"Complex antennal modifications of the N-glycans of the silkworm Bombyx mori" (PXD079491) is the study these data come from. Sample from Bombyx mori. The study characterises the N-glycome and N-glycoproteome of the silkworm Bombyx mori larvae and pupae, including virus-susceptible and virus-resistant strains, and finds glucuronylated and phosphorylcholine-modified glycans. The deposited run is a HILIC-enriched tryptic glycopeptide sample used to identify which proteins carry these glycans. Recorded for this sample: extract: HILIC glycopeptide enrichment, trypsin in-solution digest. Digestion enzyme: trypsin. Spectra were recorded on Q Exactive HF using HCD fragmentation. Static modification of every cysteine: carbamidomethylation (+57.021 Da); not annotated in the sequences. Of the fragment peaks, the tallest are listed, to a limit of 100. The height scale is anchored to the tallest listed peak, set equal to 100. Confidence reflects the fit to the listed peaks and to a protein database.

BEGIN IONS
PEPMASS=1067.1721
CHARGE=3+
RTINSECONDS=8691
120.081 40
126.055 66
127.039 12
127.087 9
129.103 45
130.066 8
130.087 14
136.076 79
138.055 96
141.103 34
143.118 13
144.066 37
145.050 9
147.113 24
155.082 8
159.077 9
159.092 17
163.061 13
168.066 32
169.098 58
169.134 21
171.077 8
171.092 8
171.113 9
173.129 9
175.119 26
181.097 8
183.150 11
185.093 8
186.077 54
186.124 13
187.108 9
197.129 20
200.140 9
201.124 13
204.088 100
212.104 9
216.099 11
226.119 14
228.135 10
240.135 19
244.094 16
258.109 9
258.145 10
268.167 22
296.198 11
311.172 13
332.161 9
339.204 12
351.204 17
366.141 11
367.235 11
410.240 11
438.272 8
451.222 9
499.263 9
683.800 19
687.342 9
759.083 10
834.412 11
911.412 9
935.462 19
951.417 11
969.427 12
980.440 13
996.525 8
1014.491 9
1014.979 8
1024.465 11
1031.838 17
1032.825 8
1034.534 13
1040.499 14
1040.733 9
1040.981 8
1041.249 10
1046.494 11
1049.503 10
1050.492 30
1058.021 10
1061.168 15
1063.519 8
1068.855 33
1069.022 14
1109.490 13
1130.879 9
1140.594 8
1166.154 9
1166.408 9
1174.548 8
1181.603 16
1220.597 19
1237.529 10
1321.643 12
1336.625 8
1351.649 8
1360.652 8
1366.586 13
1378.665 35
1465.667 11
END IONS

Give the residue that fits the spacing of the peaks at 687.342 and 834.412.
A residue mass of 147.068, that of phenylalanine (F), matches the observed gap of 147.070.

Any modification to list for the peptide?
No.

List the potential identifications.
NEEGVTHNVEQEVENLGTGEVTFSTHTNK
Probability: 99%
Could also be: -

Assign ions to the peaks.
120.081: F immonium
129.103: y1-H2O
130.087: y1-NH3
147.113: y1
216.099: a2
240.135: int. GVT-H2O
244.094: b2
258.145: int. GVT
499.263: y4
683.800: b12^2
687.342: y6
834.412: y7
911.412: b16^2
935.462: y8
980.440: b9
1034.534: y9
1061.168: precursor-H2O^3
1109.490: b10
1174.548: b22-H2O^2
1220.597: y11
1321.643: y12
1360.652: y13-H2O
1366.586: b12
1378.665: y13
1465.667: b13

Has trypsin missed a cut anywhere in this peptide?
Zero.

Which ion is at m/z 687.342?
The signal at m/z 687.342 corresponds to y6, namely the last 6 residues (STHTNK), charge 1+.

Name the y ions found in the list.
y1, y4, y6, y7, y8, y9, y11, y12 and y13.

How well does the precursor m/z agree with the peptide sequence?
Referenced to the computed m/z of 1067.1640, the error is +7.6 ppm.